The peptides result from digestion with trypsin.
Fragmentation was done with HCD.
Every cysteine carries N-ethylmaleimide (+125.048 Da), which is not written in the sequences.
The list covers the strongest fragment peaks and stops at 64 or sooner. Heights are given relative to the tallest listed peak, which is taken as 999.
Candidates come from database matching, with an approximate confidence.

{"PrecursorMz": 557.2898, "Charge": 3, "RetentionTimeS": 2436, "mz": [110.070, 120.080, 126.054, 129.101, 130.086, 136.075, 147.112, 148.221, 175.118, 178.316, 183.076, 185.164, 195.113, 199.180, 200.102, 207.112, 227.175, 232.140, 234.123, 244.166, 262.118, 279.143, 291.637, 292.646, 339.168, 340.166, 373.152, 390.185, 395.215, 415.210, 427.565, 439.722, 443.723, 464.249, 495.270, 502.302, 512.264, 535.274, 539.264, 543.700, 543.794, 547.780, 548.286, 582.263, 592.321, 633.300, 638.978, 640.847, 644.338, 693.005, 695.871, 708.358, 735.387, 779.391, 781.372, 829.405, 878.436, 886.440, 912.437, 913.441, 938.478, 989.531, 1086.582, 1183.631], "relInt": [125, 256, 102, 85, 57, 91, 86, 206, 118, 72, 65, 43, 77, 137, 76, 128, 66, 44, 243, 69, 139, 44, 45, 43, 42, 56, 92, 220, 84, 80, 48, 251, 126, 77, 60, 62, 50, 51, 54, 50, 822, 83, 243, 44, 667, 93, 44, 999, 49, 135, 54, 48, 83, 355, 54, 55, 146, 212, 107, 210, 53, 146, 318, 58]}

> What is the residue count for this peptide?
The peptide is 15 residues long.

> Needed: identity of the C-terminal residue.
Arginine, symbol R.

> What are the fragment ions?
175.118 y1, 232.140 y2, 779.391 y7, 989.531 y9, 495.270 y9++, 1086.582 y10, 543.794 y10++, 1183.631 y11, 592.321 y11++, 640.847 y12++, 427.565 y12+++, 262.118 b2, 535.274 y10-NH3++, 373.152 b3-NH3, 234.123 a2, 195.113 PP internal, 502.302 PPPPI internal, 110.070 Imm-H, 120.080 Imm-F

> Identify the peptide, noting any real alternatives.
- NFQPPPPIPQNAHGR (prob. 0.99)